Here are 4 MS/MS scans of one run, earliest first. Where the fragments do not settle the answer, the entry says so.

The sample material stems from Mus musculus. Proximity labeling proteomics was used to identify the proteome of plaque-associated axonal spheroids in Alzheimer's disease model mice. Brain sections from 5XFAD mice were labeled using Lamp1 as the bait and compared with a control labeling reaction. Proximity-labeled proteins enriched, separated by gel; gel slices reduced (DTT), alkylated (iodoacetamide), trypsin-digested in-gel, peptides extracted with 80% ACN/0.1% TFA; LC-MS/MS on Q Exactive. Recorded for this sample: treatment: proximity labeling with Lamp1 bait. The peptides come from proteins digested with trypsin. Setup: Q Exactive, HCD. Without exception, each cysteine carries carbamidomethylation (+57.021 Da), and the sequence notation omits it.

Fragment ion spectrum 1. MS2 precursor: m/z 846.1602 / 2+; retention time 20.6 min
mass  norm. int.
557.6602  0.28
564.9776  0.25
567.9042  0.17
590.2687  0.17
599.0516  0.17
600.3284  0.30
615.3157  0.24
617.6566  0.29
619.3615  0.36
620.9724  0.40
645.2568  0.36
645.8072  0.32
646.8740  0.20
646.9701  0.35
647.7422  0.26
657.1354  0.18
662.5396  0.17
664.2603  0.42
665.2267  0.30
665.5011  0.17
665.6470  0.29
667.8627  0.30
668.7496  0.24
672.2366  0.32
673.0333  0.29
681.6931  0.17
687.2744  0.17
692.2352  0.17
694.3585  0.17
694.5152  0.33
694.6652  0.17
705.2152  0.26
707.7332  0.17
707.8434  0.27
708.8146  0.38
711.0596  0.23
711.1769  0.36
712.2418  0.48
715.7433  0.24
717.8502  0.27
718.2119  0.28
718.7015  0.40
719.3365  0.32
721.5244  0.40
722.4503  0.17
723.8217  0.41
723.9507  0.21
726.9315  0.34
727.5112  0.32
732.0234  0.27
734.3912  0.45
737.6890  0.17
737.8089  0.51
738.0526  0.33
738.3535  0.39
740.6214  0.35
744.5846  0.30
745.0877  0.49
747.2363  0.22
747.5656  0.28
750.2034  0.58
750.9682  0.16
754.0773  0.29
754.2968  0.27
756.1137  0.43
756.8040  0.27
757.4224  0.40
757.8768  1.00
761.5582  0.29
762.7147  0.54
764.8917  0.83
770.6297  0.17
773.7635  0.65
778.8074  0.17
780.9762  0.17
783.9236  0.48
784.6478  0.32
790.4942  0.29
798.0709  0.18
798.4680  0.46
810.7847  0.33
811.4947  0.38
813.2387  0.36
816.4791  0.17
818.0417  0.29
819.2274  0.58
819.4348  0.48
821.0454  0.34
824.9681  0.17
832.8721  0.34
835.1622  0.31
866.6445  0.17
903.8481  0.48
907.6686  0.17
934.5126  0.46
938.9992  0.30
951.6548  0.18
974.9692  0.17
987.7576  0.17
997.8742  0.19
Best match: unidentified
Measured neutral mass: 1690.306 Da

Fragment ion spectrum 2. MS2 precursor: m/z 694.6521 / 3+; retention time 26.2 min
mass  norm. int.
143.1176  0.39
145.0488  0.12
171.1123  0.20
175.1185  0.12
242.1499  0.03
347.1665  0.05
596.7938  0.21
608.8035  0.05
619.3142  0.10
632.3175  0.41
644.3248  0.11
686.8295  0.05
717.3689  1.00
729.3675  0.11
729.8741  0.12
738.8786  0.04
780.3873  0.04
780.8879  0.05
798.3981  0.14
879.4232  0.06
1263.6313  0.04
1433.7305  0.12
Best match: no confident match
Measured neutral mass: 2080.934 Da

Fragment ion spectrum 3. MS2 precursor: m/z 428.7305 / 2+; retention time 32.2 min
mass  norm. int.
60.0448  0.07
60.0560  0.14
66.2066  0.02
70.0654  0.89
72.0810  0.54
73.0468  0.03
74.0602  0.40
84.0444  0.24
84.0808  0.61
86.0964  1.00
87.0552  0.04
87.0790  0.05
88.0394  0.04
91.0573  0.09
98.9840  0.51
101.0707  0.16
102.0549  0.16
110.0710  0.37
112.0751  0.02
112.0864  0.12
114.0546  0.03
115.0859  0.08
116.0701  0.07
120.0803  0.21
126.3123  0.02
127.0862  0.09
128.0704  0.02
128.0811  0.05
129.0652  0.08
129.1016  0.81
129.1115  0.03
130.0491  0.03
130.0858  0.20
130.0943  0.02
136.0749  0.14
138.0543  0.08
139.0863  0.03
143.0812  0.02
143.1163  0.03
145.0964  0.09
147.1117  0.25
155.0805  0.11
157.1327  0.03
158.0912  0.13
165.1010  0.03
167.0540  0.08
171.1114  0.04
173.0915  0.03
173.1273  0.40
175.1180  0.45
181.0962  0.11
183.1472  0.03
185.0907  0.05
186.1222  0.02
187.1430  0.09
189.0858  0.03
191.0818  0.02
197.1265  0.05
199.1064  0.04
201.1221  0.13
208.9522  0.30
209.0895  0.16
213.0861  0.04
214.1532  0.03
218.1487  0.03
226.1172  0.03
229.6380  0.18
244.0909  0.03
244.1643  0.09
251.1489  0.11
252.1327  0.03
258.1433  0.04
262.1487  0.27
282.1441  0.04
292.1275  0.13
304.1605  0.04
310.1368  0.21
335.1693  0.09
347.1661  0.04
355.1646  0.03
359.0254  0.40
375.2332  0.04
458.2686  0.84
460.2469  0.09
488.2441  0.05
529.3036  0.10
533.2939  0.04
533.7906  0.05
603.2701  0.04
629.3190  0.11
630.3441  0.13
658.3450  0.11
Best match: TPEERPK
Confidence in the match: long shot
Could also be: EPTAPVSR [long shot]
The fragments do not clearly separate these candidates.
Measured neutral mass: 855.446 Da
Identified fragments (best match):
70.0654 Imm-P
74.0602 a1
84.0444 Imm-E-H2O
84.0808 Imm-K-NH3
102.0549 Imm-E
112.0864 Imm-R-NH3
129.1016 y1-H2O
129.1115 Imm-R
130.0858 y1-NH3
147.1117 y1
171.1114 a2
181.0962 b2-H2O
199.1064 b2
244.1643 y2
310.1368 b3-H2O
347.1661 b6-NH3^2+
529.3036 y4
658.3450 y5

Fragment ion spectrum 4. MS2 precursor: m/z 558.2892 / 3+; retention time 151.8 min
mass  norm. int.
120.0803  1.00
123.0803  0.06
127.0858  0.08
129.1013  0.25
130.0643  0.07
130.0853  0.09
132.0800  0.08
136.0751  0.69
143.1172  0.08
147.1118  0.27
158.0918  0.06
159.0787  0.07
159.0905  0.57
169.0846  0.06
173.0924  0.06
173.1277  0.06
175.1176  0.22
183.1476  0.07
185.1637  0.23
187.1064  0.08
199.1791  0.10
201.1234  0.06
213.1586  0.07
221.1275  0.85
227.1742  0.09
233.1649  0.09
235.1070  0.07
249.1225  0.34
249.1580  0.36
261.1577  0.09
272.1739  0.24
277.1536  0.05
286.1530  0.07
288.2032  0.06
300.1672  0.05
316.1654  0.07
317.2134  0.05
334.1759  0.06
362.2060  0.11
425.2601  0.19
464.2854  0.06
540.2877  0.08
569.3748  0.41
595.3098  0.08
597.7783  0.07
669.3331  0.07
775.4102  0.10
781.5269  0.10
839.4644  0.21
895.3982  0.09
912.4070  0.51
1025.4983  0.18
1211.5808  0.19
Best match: none found
Measured neutral mass: 1671.846 Da